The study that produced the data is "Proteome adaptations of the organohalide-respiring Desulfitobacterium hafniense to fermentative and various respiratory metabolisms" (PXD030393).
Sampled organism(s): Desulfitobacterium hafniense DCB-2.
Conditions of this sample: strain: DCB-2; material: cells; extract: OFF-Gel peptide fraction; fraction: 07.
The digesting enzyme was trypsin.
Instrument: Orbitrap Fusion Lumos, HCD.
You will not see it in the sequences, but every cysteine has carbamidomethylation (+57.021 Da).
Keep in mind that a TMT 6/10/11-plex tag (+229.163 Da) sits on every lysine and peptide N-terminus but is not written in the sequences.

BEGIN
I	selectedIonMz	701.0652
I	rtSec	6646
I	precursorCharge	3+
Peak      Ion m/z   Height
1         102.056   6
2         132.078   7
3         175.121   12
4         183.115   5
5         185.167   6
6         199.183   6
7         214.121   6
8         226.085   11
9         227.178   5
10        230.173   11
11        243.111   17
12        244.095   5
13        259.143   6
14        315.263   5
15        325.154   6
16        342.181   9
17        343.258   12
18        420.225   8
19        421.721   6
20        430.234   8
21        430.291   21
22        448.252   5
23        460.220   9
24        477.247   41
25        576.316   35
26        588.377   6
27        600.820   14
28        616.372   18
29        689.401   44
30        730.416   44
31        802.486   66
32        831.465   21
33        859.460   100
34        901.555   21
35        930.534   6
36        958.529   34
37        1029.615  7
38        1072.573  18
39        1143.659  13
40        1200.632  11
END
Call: LSWNEVNQVILVGGSTR
Confidence: 99%
Alternatives: none
Mass error: +9.9 ppm; Intensity explained: 92%; Bond coverage: 14 of 16; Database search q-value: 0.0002; From protein: Chaperone protein DnaK (dnaK, B8FUN4); Location: 300-316; Precursor neutral mass: 2100.174 Da; Order not fixed by the main ion series: G14-T16
Peak identities:
mz,ion
175.121,y1
420.225,y4
477.247,y5
576.316,y6
689.401,y7
802.486,y8
901.555,y9
1029.615,y10
1143.659,y11
343.258,b1
430.291,b2
616.372,b3
730.416,b4
859.460,b5
958.529,b6
1072.573,b7
1200.632,b8
259.143,y2-NH3
460.220,y5-NH3
315.263,a1
588.377,a3
831.465,a5
930.534,a6
199.183,int(IL-CO)
214.121,int(VN)
226.085,int(NE-H2O)
227.178,int(IL)
243.111,int(NQ)
244.095,int(NE)
342.181,int(VNQ)
102.056,E immonium
230.173,tag ion